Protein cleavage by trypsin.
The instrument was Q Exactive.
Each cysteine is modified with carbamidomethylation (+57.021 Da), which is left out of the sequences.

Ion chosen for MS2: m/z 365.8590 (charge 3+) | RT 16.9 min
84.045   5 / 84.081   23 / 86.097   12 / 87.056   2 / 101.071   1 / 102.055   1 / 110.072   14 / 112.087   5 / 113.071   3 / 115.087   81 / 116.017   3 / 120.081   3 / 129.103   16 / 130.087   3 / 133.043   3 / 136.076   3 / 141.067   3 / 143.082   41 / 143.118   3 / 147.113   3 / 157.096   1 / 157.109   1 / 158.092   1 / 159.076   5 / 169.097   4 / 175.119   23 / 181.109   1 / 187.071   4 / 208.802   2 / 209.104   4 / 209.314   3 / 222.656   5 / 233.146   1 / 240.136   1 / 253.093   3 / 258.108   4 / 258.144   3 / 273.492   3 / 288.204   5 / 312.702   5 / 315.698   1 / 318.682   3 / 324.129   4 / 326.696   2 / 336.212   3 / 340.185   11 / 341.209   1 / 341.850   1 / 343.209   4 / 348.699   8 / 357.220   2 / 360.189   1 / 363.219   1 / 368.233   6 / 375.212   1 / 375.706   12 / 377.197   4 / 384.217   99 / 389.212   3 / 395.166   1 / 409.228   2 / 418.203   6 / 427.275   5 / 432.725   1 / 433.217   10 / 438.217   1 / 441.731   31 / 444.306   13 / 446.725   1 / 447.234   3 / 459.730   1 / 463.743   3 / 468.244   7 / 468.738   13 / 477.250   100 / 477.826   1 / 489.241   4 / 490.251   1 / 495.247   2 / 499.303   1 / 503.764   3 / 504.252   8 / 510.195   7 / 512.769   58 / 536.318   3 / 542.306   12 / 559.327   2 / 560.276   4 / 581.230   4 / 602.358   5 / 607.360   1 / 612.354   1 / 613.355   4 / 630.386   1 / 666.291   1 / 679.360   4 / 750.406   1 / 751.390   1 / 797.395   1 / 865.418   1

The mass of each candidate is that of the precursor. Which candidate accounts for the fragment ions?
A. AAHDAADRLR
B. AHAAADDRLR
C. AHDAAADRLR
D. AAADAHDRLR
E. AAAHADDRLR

Option D, AAADAHDRLR. Matching the b and y ions to the spectrum gives 9 for A, 7 for B, 9 for C, 11 for D and 9 for E.

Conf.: 99%
Identified fragments: [(477.25, "y8 2+"), (384.22, "y6 2+"), (115.09, "a2"), (512.77, "y9 2+"), (143.08, "b2"), (441.73, "y7 2+"), (175.12, "y1"), (110.07, "immonium H"), (444.31, "y3"), (468.74, "y8-NH3 2+"), (375.71, "y6-NH3 2+"), (542.31, "y4-NH3"), (86.10, "immonium L/I"), (340.19, "y5-NH3 2+"), (433.22, "y7-NH3 2+"), (504.25, "y9-NH3 2+"), (348.70, "y5 2+"), (468.24, "y8-H2O 2+"), (222.66, "y3 2+"), (427.28, "y3-NH3"), (112.09, "immonium R-NH3"), (288.20, "y2"), (159.08, "int AD-CO"), (679.36, "y5-NH3"), (187.07, "int AD"), (258.11, "int AAD"), (209.10, "int AH"), (324.13, "int DAH"), (253.09, "int HD"), (503.76, "y9-H2O 2+"), (559.33, "y4"), (375.21, "y6-H2O 2+"), (157.11, "y1-H2O"), (181.11, "int AH-CO"), (158.09, "y1-NH3"), (750.41, "y6-NH3"), (432.73, "y7-H2O 2+"), (360.19, "prec-NH3 3+"), (395.17, "int ADAH")]